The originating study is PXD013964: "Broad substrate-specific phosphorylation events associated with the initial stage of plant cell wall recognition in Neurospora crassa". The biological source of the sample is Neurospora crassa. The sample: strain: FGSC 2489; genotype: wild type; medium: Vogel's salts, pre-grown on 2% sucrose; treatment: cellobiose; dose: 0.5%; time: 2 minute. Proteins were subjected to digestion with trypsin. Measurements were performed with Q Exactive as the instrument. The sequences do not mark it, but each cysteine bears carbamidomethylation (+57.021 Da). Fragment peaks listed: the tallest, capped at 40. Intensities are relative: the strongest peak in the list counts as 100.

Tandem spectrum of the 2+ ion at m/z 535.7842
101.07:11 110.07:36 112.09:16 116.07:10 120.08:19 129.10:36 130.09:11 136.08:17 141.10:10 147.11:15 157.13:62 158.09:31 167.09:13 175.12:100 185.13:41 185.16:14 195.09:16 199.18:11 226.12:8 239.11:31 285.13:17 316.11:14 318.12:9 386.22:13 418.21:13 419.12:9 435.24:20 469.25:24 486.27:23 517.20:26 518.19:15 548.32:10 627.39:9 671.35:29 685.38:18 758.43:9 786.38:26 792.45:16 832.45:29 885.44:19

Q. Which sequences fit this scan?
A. THFHIPYR (90%)

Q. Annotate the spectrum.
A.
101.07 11 n/a
110.07 36 immonium H
112.09 16 immonium R-17
116.07 10 n/a
120.08 19 immonium F
129.10 36 n/a
130.09 11 n/a
136.08 17 immonium Y
141.10 10 n/a
147.11 15 n/a
157.13 62 n/a
158.09 31 y1-17
167.09 13 n/a
175.12 100 y1
185.13 41 n/a
185.16 14 n/a
195.09 16 n/a
199.18 11 n/a
226.12 8 n/a
239.11 31 b2
285.13 17 n/a
316.11 14 n/a
318.12 9 n/a
386.22 13 n/a
418.21 13 y3-17
419.12 9 n/a
435.24 20 y3
469.25 24 n/a
486.27 23 n/a
517.20 26 n/a
518.19 15 n/a
548.32 10 y4
627.39 9 n/a
671.35 29 n/a
685.38 18 y5
758.43 9 n/a
786.38 26 n/a
792.45 16 n/a
832.45 29 y6
885.44 19 n/a